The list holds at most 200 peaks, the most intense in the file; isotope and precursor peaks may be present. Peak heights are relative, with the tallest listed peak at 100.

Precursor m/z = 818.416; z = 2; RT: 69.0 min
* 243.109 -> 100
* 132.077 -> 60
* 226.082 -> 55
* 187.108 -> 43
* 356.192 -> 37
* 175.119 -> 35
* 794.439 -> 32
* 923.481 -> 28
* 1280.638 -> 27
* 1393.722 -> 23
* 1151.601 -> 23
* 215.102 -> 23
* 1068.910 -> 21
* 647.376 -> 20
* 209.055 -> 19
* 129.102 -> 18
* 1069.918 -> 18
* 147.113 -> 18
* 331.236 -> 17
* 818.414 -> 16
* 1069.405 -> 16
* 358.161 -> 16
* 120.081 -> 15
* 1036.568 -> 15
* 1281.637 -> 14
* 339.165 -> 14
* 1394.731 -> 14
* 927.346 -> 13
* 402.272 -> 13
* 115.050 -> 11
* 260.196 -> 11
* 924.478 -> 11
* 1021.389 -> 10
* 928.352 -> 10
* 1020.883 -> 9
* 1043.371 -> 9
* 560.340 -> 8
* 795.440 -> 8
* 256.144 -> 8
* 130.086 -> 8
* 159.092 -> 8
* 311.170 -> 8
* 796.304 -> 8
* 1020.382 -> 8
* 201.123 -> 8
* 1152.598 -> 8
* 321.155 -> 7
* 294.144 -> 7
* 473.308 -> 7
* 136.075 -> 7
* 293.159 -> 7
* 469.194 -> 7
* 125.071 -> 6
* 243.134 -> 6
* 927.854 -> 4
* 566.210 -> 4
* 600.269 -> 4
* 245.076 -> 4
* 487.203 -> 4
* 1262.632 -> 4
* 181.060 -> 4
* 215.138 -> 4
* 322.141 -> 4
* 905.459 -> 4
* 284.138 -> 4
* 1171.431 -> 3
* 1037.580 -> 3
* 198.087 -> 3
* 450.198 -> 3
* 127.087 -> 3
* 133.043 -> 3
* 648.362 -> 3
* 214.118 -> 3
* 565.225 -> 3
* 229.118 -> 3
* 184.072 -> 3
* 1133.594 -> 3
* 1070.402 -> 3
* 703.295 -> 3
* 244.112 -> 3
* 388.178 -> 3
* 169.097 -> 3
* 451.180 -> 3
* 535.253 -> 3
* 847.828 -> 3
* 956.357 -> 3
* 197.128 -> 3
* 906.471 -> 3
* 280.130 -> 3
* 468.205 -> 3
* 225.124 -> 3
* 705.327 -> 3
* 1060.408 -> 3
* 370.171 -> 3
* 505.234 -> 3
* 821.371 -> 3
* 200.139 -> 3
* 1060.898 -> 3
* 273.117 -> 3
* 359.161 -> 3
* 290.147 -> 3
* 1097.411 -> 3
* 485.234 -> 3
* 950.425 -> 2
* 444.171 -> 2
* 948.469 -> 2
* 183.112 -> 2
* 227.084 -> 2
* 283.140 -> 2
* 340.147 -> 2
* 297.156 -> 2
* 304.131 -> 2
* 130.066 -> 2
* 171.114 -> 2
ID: NQLEDLEFSSAAAIK
Est. probability: 99%
Modified residues: none; Chemical formula: C71H114N18O26; Monoisotopic mass: 1634.8152 Da; Intensity explained: 56%; Bond coverage: 13 of 14; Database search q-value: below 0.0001; Source protein: Myosin motor domain-containing protein (DPMN_000729, A0A9D4MHX9); Location: 1984-1998; Measured neutral mass: 1634.817 Da
Peak labels:
120.081,imm. F
129.102,y(1)-H2O
130.086,y(1)-NH3
147.113,y(1)
201.123,int DL-CO
214.118,int AAA
215.138,int LE-CO
225.124,int LE-H2O
226.082,b(2)-NH3
227.084,b(2)-NH3 M+1
229.118,int DL
243.109,b(2)
243.134,int LE
244.112,b(2) M+1
245.076,int ED
260.196,y(2)
304.131,int FSS-H2O
322.141,int FSS
331.236,y(3)
339.165,b(3)-NH3
356.192,b(3)
358.161,int LED
359.161,int LED M+1
402.272,y(4)
451.180,int EFSS
468.205,b(4)-NH3
473.308,y(5)
485.234,b(4)
487.203,int EDLE
560.340,y(6)
600.269,b(5)
647.376,y(7)
794.439,y(8)
795.440,y(8) M+1
818.414,precursor++
923.481,y(9)
924.478,y(9) M+1
1036.568,y(10)
1037.580,y(10) M+1
1133.594,y(11)-H2O
1151.601,y(11)
1152.598,y(11) M+1
1262.632,y(12)-H2O
1280.638,y(12)
1281.637,y(12) M+1
1393.722,y(13)
1394.731,y(13) M+1

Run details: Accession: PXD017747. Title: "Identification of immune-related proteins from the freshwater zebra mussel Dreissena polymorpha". The sample was prepared from Dreissena polymorpha. The proteins had been digested by trypsin. Instrument | Q Exactive HF.